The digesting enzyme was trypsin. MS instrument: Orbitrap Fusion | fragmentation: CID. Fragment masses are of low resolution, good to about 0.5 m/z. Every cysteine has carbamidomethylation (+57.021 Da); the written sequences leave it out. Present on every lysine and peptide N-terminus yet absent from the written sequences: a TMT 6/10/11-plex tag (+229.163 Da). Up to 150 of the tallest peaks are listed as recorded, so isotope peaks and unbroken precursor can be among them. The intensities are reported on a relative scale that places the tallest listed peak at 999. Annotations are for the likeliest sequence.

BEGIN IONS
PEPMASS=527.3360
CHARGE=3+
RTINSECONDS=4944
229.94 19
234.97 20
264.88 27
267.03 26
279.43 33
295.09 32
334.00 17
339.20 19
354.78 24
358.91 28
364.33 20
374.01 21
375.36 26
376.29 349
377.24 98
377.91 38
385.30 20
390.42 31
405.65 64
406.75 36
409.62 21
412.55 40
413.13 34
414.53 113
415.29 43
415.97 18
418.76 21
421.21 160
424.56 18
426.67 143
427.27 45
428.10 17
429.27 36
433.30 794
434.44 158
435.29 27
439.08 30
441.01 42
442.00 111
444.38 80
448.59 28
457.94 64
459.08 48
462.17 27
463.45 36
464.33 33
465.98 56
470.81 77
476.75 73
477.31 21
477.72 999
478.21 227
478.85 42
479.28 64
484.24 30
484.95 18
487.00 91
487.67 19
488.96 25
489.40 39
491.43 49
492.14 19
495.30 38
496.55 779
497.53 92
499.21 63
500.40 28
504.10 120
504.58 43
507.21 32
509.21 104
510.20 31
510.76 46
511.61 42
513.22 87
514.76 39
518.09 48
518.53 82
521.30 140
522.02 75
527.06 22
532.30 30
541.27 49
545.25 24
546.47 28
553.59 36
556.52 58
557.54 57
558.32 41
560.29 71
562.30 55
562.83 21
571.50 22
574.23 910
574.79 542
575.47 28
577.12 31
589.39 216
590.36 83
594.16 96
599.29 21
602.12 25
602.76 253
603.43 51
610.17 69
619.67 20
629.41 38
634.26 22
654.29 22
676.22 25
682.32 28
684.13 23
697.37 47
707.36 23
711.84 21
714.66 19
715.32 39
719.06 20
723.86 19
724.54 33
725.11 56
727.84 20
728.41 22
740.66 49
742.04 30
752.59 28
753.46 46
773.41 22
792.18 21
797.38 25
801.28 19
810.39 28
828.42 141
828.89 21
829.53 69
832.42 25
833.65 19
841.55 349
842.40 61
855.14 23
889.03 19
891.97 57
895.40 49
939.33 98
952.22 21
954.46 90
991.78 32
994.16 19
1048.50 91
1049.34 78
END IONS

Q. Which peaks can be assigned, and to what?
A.
y1 376.29
y1 M+1 377.24
b2 or b6^2 414.53
y2 433.30
y2 M+1 434.44
b7^2 496.55
y8-18^2 518.53
prec-18^3 521.30
y3 532.30
b9^2 574.23
y4 589.39
y4 M+1 590.36
b10^2 602.76
b6 828.42
b8 1048.50

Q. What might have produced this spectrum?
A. IALTSIYGVGK (firm, 99%)

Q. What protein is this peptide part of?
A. Small ribosomal subunit protein uS13 (rpsM, P0A7T1), residues 17 to 27.